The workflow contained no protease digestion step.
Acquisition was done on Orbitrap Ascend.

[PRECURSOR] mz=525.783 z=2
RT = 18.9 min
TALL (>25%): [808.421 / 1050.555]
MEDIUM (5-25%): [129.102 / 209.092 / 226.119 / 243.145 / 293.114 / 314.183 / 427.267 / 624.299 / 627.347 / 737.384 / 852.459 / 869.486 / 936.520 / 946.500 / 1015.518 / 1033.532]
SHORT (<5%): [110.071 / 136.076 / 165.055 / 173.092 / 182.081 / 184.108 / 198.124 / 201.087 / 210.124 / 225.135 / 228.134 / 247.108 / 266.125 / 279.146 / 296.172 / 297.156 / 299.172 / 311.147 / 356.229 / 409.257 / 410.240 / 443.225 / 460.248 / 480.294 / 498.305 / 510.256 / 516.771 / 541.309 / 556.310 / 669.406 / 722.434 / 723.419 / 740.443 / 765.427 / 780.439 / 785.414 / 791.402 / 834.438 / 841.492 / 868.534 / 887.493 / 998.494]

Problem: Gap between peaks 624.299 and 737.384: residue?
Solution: Here the gap is 113.085, a match for leucine or isoleucine (L/I) with its residue mass of 113.084.

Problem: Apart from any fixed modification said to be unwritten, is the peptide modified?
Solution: Nope.

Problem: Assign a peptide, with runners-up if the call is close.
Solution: NKAINKAEY
Probability: 0.99

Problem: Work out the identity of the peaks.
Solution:
imm(Y) 136.076
int AE-CO 173.092
y1 182.081
int AE 201.087
b2-H2O 225.135
b2-NH3 226.119
int IN 228.134
b2 243.145
y2-H2O 293.114
b3-H2O 296.172
b3-NH3 297.156
int AIN 299.172
b3 314.183
int INK 356.229
b4-H2O 409.257
b4-NH3 410.240
b4 427.267
int NKAE 443.225
y8-NH3(2+) 460.248
y4 510.256
b5 541.309
y5 624.299
b6 669.406
b7-H2O 722.434
b7-NH3 723.419
y6 737.384
b7 740.443
y7-NH3 791.402
y7 808.421
a8 841.492
b8-NH3 852.459
b8 869.486
y8 936.520
p 1050.555